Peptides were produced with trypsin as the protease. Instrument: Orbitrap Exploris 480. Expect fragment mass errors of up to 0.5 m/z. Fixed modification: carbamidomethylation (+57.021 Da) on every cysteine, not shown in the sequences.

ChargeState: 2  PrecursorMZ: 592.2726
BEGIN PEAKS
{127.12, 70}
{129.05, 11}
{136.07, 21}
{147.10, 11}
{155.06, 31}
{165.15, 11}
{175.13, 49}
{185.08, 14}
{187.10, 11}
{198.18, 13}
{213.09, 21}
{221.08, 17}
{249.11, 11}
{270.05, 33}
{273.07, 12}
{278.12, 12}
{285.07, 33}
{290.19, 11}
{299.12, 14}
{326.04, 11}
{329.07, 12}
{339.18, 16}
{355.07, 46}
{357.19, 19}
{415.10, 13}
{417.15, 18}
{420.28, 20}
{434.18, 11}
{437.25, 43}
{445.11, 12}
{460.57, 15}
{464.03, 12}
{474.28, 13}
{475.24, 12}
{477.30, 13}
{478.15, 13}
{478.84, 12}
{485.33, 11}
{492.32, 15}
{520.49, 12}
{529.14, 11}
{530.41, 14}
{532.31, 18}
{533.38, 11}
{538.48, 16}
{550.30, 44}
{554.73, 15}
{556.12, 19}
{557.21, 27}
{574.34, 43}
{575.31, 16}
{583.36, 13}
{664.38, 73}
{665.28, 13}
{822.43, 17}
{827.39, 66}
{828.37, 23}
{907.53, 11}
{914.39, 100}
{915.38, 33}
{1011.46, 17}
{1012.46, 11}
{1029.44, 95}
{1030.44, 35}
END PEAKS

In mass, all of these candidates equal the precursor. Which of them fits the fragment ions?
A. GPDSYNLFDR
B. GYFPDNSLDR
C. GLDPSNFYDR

Choice A (GPDSYNLFDR). Per candidate, the matched b and y ions number 12 for A, 3 for B and 3 for C.

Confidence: very high, 99%
What each peak is:
y1+: 175.13
y2+: 290.19
y3+: 437.25
y4+: 550.30
y5+: 664.38
y6+: 827.39
y7+: 914.39
y8+: 1029.44
b2+: 155.06
b3+: 270.05
b4+: 357.19
y2-NH3+: 273.07
y4-H2O+: 532.31
y8-H2O+: 1011.46
b4-H2O+: 339.18
a2+: 127.12
a4+: 329.07
prec-H2O++: 583.36
imm(Y): 136.07
y5+ 13C: 665.28
y6+ 13C: 828.37
y7+ 13C: 915.38
y8+ 13C: 1030.44